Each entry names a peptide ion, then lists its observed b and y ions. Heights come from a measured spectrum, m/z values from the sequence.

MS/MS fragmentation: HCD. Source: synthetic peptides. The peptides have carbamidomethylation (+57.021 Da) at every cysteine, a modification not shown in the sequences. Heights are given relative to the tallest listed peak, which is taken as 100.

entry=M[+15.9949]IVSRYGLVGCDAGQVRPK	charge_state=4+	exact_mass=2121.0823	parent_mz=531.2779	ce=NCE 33
m/z (Th) | Relative (%) | assignment
147.113 | 9 | y1
244.166 | 17 | y2
250.171 | 3 | y4^2
261.127 | 16 | b2
314.200 | 5 | y5^2
342.711 | 19 | y6^2
360.195 | 10 | b3
378.230 | 29 | y7^2
400.267 | 29 | y3
412.210 | 3 | b7^2
435.743 | 8 | y8^2
468.752 | 11 | b8^2
499.335 | 55 | y4
507.261 | 2 | y14^3
518.286 | 7 | b9^2
544.269 | 36 | y10^2
546.797 | 4 | b10^2
588.305 | 25 | y16^3
593.803 | 14 | y11^2
603.328 | 3 | b5
621.328 | 52 | y17^3
626.812 | 3 | b11^2
627.394 | 30 | y5
650.346 | 2 | y12^2
659.023 | 8 | y18^3
678.856 | 3 | y13^2
684.415 | 100 | y6
748.355 | 2 | b14^2
755.452 | 33 | y7
760.388 | 6 | y14^2
766.392 | 3 | b6
823.413 | 9 | b7
870.479 | 25 | y8
881.954 | 7 | y16^2
936.497 | 25 | b8
1030.510 | 6 | y9
1035.566 | 7 | b9
1087.531 | 15 | y10
1092.587 | 2 | b10

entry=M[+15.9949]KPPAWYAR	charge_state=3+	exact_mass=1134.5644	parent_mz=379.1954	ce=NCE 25
m/z (Th) | Relative (%) | assignment
175.119 | 12 | y1
187.099 | 1 | b3^2
205.113 | 8 | y3^2
235.625 | 3 | b4^2
246.156 | 32 | y2
271.144 | 2 | b5^2
276.138 | 6 | b2
298.153 | 7 | y4^2
364.183 | 3 | b6^2
373.190 | 11 | b3
382.198 | 3 | y6^2
409.219 | 100 | y3
430.724 | 10 | y7^2
445.715 | 1 | b7^2
470.243 | 1 | b4
494.772 | 3 | y8^2
541.280 | 20 | b5
595.299 | 47 | y4
666.336 | 8 | y5
727.360 | 4 | b6
763.389 | 3 | y6
860.441 | 1 | y7

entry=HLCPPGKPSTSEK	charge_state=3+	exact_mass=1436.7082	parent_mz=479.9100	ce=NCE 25
m/z (Th) | Relative (%) | assignment
147.113 | 17 | y1
251.150 | 26 | b2
254.620 | 4 | b4^2
276.155 | 2 | y2
303.147 | 2 | b5^2
324.664 | 45 | y6^2
363.187 | 3 | y3
388.711 | 3 | y7^2
395.705 | 5 | b7^2
411.181 | 30 | b3
444.231 | 3 | b8^2
464.235 | 3 | y4
465.748 | 4 | y9^2
487.747 | 2 | b9^2
508.234 | 10 | b4
514.275 | 29 | y10^2
538.271 | 2 | b10^2
551.267 | 7 | y5
581.787 | 4 | b11^2
594.290 | 47 | y11^2
646.309 | 21 | b12^2
648.320 | 100 | y6
650.832 | 20 | y12^2
662.308 | 42 | b6
776.415 | 2 | y7
790.403 | 9 | b7
833.436 | 6 | y8
930.489 | 5 | y9
1027.542 | 6 | y10

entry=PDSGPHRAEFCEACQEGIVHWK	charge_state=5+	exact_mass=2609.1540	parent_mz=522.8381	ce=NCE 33
m/z (Th) | Relative (%) | assignment
147.113 | 42 | y1
213.087 | 19 | b2
285.163 | 10 | y4^2
300.119 | 6 | b3
316.483 | 11 | b9^3
333.192 | 72 | y2
341.705 | 4 | y5^2
357.140 | 6 | b4
365.505 | 7 | b10^3
370.216 | 12 | y6^2
374.180 | 6 | b7^2
409.699 | 10 | b8^2
418.849 | 27 | b11^3
461.863 | 43 | b12^3
470.251 | 54 | y3
474.220 | 79 | b9^2
485.542 | 26 | b13^3
547.754 | 57 | b10^2
569.319 | 66 | y4
578.782 | 26 | y9^2
627.770 | 59 | b11^2
678.822 | 11 | y11^2
682.404 | 13 | y5
692.291 | 100 | b12^2
714.311 | 9 | b19^3
727.810 | 56 | b13^2
739.425 | 64 | y6
807.825 | 8 | b14^2
818.390 | 5 | b8
868.468 | 29 | y7
947.433 | 13 | b9
996.526 | 5 | y8
1094.501 | 6 | b10

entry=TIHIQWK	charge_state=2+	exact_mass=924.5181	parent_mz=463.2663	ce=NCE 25
m/z (Th) | Relative (%) | assignment
147.113 | 4 | y1
215.139 | 9 | b2
333.192 | 5 | y2
352.198 | 13 | b3
356.200 | 100 | y5^2
412.742 | 9 | y6^2
461.251 | 7 | y3
465.282 | 3 | b4
574.335 | 17 | y4
593.341 | 4 | b5
711.394 | 48 | y5
779.420 | 2 | b6
824.478 | 1 | y6

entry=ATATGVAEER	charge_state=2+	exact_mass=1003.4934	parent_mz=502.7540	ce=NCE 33
m/z (Th) | Relative (%) | assignment
173.092 | 56 | b2
175.119 | 12 | y1
244.129 | 3 | b3
302.158 | 1 | y5^2
304.162 | 24 | y2
330.669 | 1 | y6^2
345.177 | 7 | b4
381.193 | 8 | y7^2
402.198 | 2 | b5
416.712 | 2 | y8^2
433.204 | 13 | y3
467.235 | 1 | y9^2
501.267 | 1 | b6
504.241 | 69 | y4
572.304 | 1 | b7
603.310 | 26 | y5
660.331 | 100 | y6
701.346 | 1 | b8
761.379 | 77 | y7
832.416 | 75 | y8
933.464 | 3 | y9

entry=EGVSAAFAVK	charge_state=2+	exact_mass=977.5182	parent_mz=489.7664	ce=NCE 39
m/z (Th) | Relative (%) | assignment
147.113 | 69 | y1
187.071 | 78 | b2
246.181 | 71 | y2
286.140 | 4 | b3
317.218 | 65 | y3
464.287 | 52 | y4
535.324 | 73 | y5
606.361 | 48 | y6
693.393 | 100 | y7
792.461 | 6 | y8
849.483 | 4 | y9

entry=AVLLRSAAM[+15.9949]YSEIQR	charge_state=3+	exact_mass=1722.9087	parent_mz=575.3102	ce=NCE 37
m/z (Th) | Relative (%) | assignment
171.113 | 49 | b2
175.119 | 35 | y1
284.197 | 9 | b3
303.178 | 12 | y2
416.262 | 38 | y3
545.304 | 47 | y4
553.382 | 3 | b5
632.336 | 100 | y5
640.414 | 3 | b6
664.325 | 13 | y11^2
711.451 | 20 | b7
720.867 | 29 | y12^2
777.409 | 93 | y13^2
782.488 | 45 | b8
795.400 | 81 | y6
826.943 | 2 | y14^2
929.524 | 18 | b9
942.435 | 2 | y7

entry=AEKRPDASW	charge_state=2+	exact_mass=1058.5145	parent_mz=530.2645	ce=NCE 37
m/z (Th) | Relative (%) | assignment
201.087 | 16 | b2
205.097 | 100 | y1
292.129 | 48 | y2
349.185 | 15 | b6^2
384.704 | 4 | b7^2
428.220 | 9 | b8^2
430.225 | 7 | y7^2
485.283 | 24 | b4
494.746 | 6 | y8^2
575.246 | 6 | y5
697.363 | 83 | b6
731.347 | 20 | y6
768.400 | 41 | b7
855.432 | 50 | b8
859.442 | 46 | y7
988.485 | 9 | y8

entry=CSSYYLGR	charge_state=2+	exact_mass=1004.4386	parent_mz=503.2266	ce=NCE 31
m/z (Th) | Relative (%) | assignment
175.119 | 6 | y1
232.140 | 18 | y2
248.070 | 20 | b2
335.102 | 10 | b3
336.179 | 1 | y5^2
345.224 | 26 | y3
508.288 | 54 | y4
671.351 | 40 | y5
758.383 | 100 | y6
845.415 | 35 | y7

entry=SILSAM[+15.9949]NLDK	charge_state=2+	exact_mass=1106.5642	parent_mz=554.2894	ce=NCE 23
m/z (Th) | Relative (%) | assignment
147.113 | 3 | y1
201.123 | 67 | b2
262.140 | 4 | y2
314.207 | 19 | b3
354.173 | 1 | y6^2
375.224 | 1 | y3
397.689 | 1 | y7^2
401.239 | 4 | b4
454.231 | 71 | y8^2
472.277 | 1 | b5
489.267 | 3 | y4
510.773 | 2 | y9^2
636.302 | 8 | y5
707.339 | 18 | y6
733.355 | 1 | b7
794.371 | 73 | y7
846.439 | 2 | b8
907.455 | 100 | y8
961.466 | 2 | b9

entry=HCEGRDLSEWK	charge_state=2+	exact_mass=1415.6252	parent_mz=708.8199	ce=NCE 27
m/z (Th) | Relative (%) | assignment
147.113 | 20 | y1
298.097 | 36 | b2
333.192 | 100 | y2
427.139 | 9 | b3
462.235 | 5 | y3
478.206 | 4 | b8^2
542.727 | 51 | b9^2
549.267 | 8 | y4
635.767 | 92 | b10^2
640.290 | 53 | y10^2
662.351 | 28 | y5
755.289 | 31 | b6
777.378 | 5 | y6
868.373 | 7 | b7
955.405 | 7 | b8
990.500 | 16 | y8
1084.448 | 99 | b9
1119.543 | 27 | y9
1270.527 | 21 | b10
1279.574 | 32 | y10

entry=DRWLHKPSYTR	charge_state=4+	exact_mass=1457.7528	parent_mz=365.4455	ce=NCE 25
m/z (Th) | Relative (%) | assignment
138.587 | 1 | y2^2
175.119 | 15 | y1
220.119 | 5 | y3^2
229.611 | 6 | b3^2
272.135 | 33 | b2
276.167 | 100 | y2
286.153 | 1 | b4^2
296.828 | 18 | y7^3
311.840 | 2 | b7^3
312.161 | 6 | y5^2
334.522 | 3 | y8^3
340.851 | 4 | b8^3
354.682 | 13 | b5^2
376.208 | 19 | y6^2
395.205 | 2 | b9^3
396.549 | 1 | y9^3
418.730 | 37 | b6^2
428.888 | 2 | b10^3
439.230 | 43 | y3
444.738 | 70 | y7^2
458.215 | 61 | b3
467.256 | 3 | b7^2
501.280 | 7 | y8^2
510.772 | 7 | b8^2
526.262 | 15 | y4
571.299 | 22 | b4
592.304 | 1 | b9^2
594.320 | 1 | y9^2
623.315 | 90 | y5
708.358 | 15 | b5
751.410 | 8 | y6
836.453 | 2 | b6

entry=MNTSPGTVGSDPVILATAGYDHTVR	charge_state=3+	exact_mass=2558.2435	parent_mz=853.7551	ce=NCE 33
m/z (Th) | Relative (%) | assignment
175.119 | 41 | y1
246.091 | 93 | b2
347.138 | 50 | b3
375.235 | 13 | y3
424.206 | 22 | y7^2
434.170 | 11 | b4
459.725 | 11 | y8^2
510.249 | 25 | y9^2
512.294 | 94 | y4
545.767 | 11 | y10^2
602.309 | 8 | y11^2
627.321 | 15 | y5
756.912 | 13 | y14^2
790.384 | 22 | y6
847.406 | 83 | y7
886.452 | 12 | y17^2
918.443 | 59 | y8
935.987 | 21 | y18^2
1019.490 | 93 | y9
1063.547 | 33 | y21^2
1090.528 | 100 | y10
1203.612 | 96 | y11
1316.696 | 30 | y12
1512.817 | 72 | y14